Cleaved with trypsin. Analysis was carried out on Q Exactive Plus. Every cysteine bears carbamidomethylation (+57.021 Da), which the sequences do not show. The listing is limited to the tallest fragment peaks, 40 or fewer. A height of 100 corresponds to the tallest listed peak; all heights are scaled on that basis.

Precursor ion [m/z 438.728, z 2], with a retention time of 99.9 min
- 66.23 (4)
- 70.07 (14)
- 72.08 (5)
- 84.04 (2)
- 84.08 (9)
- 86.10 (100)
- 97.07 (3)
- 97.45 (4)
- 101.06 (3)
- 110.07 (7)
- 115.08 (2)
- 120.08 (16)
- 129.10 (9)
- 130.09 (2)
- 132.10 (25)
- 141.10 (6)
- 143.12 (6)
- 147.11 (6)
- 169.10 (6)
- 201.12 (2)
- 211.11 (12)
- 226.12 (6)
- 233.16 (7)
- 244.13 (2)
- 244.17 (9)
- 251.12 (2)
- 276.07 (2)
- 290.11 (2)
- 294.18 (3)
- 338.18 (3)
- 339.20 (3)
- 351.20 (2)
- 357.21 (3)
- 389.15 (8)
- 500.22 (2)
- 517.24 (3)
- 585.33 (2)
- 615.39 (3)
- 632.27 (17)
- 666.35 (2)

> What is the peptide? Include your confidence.
DKLCDLL
Confidence in the match: 0.95

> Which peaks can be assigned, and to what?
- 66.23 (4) ?
- 70.07 (14) ?
- 72.08 (5) ?
- 84.04 (2) ?
- 84.08 (9) imm K-NH3
- 86.10 (100) imm L/I
- 97.07 (3) ?
- 97.45 (4) ?
- 101.06 (3) ?
- 110.07 (7) ?
- 115.08 (2) ?
- 120.08 (16) ?
- 129.10 (9) ?
- 130.09 (2) ?
- 132.10 (25) y1
- 141.10 (6) ?
- 143.12 (6) ?
- 147.11 (6) ?
- 169.10 (6) ?
- 201.12 (2) ?
- 211.11 (12) ?
- 226.12 (6) b2-H2O
- 233.16 (7) ?
- 244.13 (2) b2
- 244.17 (9) ?
- 251.12 (2) ?
- 276.07 (2) internal CD
- 290.11 (2) ?
- 294.18 (3) ?
- 338.18 (3) ?
- 339.20 (3) b3-H2O
- 351.20 (2) ?
- 357.21 (3) b3
- 389.15 (8) internal LCD
- 500.22 (2) b4-NH3
- 517.24 (3) b4
- 585.33 (2) ?
- 615.39 (3) ?
- 632.27 (17) b5
- 666.35 (2) ?

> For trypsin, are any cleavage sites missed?
1, C-terminal to K2.

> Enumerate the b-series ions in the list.
b2, b3, b4 and b5.

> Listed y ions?
y1.

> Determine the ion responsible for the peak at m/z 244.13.
You are looking at b2 at m/z 244.13, which corresponds to the first 2 residues (DK), charge 1+.